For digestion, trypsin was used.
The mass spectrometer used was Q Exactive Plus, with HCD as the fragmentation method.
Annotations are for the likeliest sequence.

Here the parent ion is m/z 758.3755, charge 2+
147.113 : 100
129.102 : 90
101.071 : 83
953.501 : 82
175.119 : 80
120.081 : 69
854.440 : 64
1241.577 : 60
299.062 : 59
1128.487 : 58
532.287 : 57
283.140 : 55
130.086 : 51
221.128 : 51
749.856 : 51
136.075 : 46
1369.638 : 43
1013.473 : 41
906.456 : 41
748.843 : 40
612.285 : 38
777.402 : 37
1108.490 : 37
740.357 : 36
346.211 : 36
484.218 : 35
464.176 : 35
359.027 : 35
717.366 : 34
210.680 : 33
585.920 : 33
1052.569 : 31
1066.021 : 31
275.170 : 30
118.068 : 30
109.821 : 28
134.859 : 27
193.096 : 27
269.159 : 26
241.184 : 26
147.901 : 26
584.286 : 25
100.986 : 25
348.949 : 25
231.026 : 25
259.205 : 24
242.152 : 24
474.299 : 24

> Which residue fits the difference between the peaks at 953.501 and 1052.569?
Peak-to-peak difference 99.068; matches valine (V), residue mass 99.068.

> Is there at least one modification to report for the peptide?
Modifications to report: none.

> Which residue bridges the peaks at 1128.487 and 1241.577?
Peak-to-peak difference 113.090; matches leucine or isoleucine (L/I), residue mass 113.084.

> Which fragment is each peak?
y1	147.113
y2	275.170
y6	717.366
y7	854.440
y8	953.501
y9	1052.569
b4	464.176
b9	1013.473
b10	1128.487
b11	1241.577
b12	1369.638
y1-H2O	129.102
y1-NH3	130.086
b11-H2O++	612.285
a2	193.096
prec-NH3++	749.856
imm. Q	101.071
imm. Y	136.075

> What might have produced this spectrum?
1) GYDQVVHDVDLQK (confidence 99%)

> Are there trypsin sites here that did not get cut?
Count: 0.

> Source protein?
1-deoxy-D-xylulose-5-phosphate synthase (Mp_4g14720, A0AAF6B9Y3), residues 517 to 529; it is shared, with other genes numbering 1.

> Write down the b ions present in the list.
b4, b9, b10, b11 and b12.

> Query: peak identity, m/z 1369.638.
You are looking at b12 at m/z 1369.638, which corresponds to the first 12 residues (GYDQVVHDVDLQ), charge 1+.